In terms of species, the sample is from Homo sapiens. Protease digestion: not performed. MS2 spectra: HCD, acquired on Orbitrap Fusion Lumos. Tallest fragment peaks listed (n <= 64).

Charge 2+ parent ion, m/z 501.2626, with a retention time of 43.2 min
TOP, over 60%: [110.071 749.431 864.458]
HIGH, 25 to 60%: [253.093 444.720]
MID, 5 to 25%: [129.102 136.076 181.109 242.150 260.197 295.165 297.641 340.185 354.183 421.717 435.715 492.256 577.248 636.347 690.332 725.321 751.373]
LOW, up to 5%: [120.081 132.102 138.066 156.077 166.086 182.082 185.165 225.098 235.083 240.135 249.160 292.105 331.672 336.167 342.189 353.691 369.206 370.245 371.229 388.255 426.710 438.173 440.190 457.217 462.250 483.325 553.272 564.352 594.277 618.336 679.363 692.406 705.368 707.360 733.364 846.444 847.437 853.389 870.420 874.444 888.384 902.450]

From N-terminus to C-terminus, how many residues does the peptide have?
8 residues long.

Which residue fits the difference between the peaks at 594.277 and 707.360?
The gap comes to 113.083. The residue that fits is leucine or isoleucine (L/I), residue mass 113.084.

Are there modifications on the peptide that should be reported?
No, there is none to report.

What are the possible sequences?
HDGQRIYI
Match probability: 0.99

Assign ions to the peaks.
* 110.071 = H immonium
* 132.102 = y1
* 136.076 = Y immonium
* 225.098 = a2
* 235.083 = b2-H2O
* 253.093 = b2
* 292.105 = b3-H2O
* 295.165 = y2
* 297.641 = b5(2+)
* 342.189 = int. GQR
* 354.183 = b6(2+)
* 426.710 = b7-H2O(2+)
* 435.715 = b7(2+)
* 438.173 = b4
* 457.217 = int. DGQR
* 492.256 = precursor-H2O(2+)
* 564.352 = y4
* 577.248 = b5-NH3
* 594.277 = b5
* 679.363 = a6
* 690.332 = b6-NH3
* 692.406 = y5
* 707.360 = b6
* 749.431 = y6
* 846.444 = y7-H2O
* 847.437 = y7-NH3
* 853.389 = b7-NH3
* 864.458 = y7
* 870.420 = b7